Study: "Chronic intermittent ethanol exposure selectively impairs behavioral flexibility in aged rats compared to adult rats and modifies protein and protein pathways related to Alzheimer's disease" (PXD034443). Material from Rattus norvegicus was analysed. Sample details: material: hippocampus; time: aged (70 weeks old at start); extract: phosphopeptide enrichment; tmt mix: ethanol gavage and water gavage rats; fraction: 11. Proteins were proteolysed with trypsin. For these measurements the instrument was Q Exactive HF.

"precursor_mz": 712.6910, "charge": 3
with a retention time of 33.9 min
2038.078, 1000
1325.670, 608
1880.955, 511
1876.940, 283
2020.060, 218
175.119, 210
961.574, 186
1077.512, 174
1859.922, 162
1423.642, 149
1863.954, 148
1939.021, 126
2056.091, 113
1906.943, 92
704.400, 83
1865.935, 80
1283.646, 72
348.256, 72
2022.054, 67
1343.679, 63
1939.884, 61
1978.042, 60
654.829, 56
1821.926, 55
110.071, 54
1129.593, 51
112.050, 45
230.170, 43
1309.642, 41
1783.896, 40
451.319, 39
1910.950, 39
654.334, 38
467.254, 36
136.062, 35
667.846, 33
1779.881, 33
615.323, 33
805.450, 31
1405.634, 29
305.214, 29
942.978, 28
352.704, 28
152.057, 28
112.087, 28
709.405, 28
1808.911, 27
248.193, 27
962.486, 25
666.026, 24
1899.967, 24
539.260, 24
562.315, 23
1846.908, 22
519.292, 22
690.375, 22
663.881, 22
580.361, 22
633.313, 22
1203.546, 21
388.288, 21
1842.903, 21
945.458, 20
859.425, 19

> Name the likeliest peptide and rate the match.
(+304.21)-RQDEEDGS(+79.97)LK(+304.21)DR [very strong]

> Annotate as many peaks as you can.
175.12 [y1] | 704.40 [b3] | 352.70 [b3^2] | 962.49 [b5] | 1077.51 [b6] | 539.26 [b6^2] | 1846.91 [b10] | 961.57 [y6-H3PO4] | 667.85 [y9-H3PO4^2] | 945.46 [b5-NH3] | 1203.55 [b8-H3PO4] | 1863.95 [b11-H3PO4] | 112.09 [imm R-NH3] | 305.21 [whole tag]

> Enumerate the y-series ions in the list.
y1.

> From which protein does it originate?
FRY like transcription coactivator (Fryl, D3ZQY4), residues 1442 to 1453 (shared; other genes: 1).